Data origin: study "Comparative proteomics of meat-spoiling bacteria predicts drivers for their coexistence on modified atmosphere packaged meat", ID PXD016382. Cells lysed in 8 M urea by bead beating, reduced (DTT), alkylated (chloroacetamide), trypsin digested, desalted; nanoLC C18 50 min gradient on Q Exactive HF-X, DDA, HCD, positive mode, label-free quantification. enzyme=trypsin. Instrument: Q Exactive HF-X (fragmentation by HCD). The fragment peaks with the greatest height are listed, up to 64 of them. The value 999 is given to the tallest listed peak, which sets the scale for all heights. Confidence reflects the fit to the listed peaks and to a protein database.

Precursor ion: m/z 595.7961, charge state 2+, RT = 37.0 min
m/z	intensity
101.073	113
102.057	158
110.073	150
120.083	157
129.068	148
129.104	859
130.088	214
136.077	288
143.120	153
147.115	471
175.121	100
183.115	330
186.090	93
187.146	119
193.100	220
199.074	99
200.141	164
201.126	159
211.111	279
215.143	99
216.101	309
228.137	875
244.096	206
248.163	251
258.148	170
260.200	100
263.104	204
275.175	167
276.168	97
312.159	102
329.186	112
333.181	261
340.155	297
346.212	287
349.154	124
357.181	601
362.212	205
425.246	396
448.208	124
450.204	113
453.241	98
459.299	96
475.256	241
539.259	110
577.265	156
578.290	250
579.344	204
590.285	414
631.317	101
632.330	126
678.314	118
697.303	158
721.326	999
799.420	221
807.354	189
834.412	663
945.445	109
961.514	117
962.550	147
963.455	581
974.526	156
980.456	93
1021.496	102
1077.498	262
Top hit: LNELMDEAQK [0.99]
Calculated monoisotopic mass: 1189.5649 Da | Error: +10.7 ppm | Bonds covered: 9 of 9 | Species: Leuconostoc gelidum | Neutral mass: 1189.578 Da | Order not shown by the fragments: none
Identified fragments:
  147.115 y(1)
  275.175 y(2)
  346.212 y(3)
  475.256 y(4)
  590.285 y(5)
  721.326 y(6)
  834.412 y(7)
  963.455 y(8)
  1077.498 y(9)
  539.259 y(9)^2+
  228.137 b(2)
  357.181 b(3)
  129.104 y(1)-H2O
  130.088 y(1)-NH3
  258.148 y(2)-NH3
  945.445 y(8)-H2O
  211.111 b(2)-NH3
  340.155 b(3)-NH3
  453.241 b(4)-NH3
  200.141 a(2)
  329.186 a(3)
  216.101 internal NE-CO
  244.096 internal NE
  101.073 imm(Q)
  102.057 imm(E)